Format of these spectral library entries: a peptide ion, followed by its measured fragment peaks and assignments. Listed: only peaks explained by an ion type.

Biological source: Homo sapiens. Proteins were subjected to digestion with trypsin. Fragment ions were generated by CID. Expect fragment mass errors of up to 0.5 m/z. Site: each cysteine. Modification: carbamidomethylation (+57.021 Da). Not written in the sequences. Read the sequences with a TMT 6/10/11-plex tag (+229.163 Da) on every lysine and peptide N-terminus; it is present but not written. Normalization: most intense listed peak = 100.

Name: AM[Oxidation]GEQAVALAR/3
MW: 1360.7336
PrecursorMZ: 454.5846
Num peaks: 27
246.22 11 y2
265.35 6 y5^2
300.98 4 y6^2
317.82 17 b4^2
359.23 26 y3
360.25 6 y3+i
364.97 9 y7^2
381.84 43 b5^2
417.36 100 b6^2
430.35 64 y4
431.37 12 y4+i
466.94 41 b7^2
502.40 48 b8^2
505.23 2 b3
529.36 33 y5
530.36 8 y5+i
558.99 14 b9^2
600.37 15 y6
601.36 5 y6+i
634.34 9 b4
635.29 2 b4+i
728.31 5 y7
729.32 3 y7+i
762.31 7 b5
763.28 3 b5+i
833.38 15 b6
834.41 6 b6+i
Confidence in the match: 99%

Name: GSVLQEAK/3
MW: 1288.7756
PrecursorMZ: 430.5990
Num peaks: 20
288.81 9 y3^2
293.76 26 b4^2
352.86 28 y4^2
357.76 46 b5^2
376.24 57 y1
377.25 12 y1+i
422.37 100 b6^2
424.70 12 precursor-H2O^3
447.34 50 y2
448.49 12 y2+i
457.72 52 b7^2
473.29 20 b3
474.20 6 b3+i
576.24 36 y3
577.28 9 y3+i
586.24 36 b4
587.30 11 b4+i
704.48 3 y4
714.45 15 b5
715.44 3 b5+i
Confidence in the match: 99%

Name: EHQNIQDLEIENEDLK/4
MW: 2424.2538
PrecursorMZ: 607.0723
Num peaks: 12
369.85 8 b4^2
376.25 100 y1
377.18 31 y1+i
424.19 18 y5^2
426.21 16 b5^2
489.33 65 y2
547.99 9 b7^2
595.33 13 b8-H2O^2
669.11 51 b9^2
725.70 68 b10^2
790.33 47 b11^2
838.08 8 b12-H2O^2
Confidence in the match: 99%

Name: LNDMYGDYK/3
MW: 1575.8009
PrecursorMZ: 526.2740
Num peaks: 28
270.25 19 y2^2
327.94 8 y3^2
347.37 17 y4-H2O^2
352.26 5 b4^2
356.42 24 y4^2
376.37 100 y1
377.37 11 y1+i
424.79 4 b5-H2O^2
428.94 10 y5-H2O^2
433.92 79 b5^2
438.03 34 y5^2
462.42 33 b6^2
539.34 48 y2
540.33 10 y2+i
572.32 8 b3
601.52 59 b8^2
654.37 13 y3
655.33 4 y3+i
703.30 64 b4
704.29 20 b4+i
711.31 28 y4
712.31 8 y4+i
866.38 23 b5
867.38 7 b5+i
874.59 4 y5
923.37 5 b6
1038.49 24 b7
1039.59 14 b7+i
Confidence in the match: 99%

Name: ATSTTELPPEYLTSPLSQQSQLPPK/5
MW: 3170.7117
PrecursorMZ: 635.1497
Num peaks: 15
285.88 55 y3^2
376.33 10 y1
473.34 21 y2
474.35 5 y2+i
570.41 100 y3
571.49 33 y3+i
621.46 8 y9^2
673.38 8 b5-H2O
683.39 8 y4
691.40 6 b5
766.88 7 b12^2
770.30 25 y12^2
820.44 35 b6 or y13^2
933.47 29 b7
934.50 13 b7+i
Confidence in the match: 99%